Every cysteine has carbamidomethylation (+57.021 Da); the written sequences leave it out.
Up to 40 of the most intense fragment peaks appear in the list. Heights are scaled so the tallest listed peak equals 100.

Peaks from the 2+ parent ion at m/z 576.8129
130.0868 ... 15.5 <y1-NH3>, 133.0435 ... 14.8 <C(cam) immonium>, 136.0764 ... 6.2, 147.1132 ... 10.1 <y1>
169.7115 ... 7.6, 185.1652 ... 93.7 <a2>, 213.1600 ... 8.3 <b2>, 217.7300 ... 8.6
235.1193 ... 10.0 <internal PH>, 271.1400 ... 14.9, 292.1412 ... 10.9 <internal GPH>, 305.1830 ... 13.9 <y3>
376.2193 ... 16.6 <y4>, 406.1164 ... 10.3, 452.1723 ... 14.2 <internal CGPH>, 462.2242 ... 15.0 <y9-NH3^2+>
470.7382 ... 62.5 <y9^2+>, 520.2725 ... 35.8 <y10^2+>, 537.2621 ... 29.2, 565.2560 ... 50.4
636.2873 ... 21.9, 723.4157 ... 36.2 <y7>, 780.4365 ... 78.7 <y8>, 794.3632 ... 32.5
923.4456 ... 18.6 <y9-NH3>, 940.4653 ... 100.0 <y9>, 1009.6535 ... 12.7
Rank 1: LVCGPHIASAK
Conf.: 99%
Alternatives: none found
Calculated mass: 1151.6121 Da; Share of listed intensity explained: 74%; Bonds covered: 7 of 10; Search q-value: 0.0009; Source protein: Titin (Ttn, A2ASS6); Species: Mus musculus; Neutral mass: 1151.611 Da; Order taken from the database: P5-I7, S9-A10

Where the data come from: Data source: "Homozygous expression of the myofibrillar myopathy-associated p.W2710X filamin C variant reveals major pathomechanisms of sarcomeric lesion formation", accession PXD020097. Source organism: Mus musculus. Sample conditions: material: soleus muscle fiber sarcoplasm, laser-microdissected; extract: tryptic digest. The digesting enzyme was trypsin. Instrument = Q Exactive.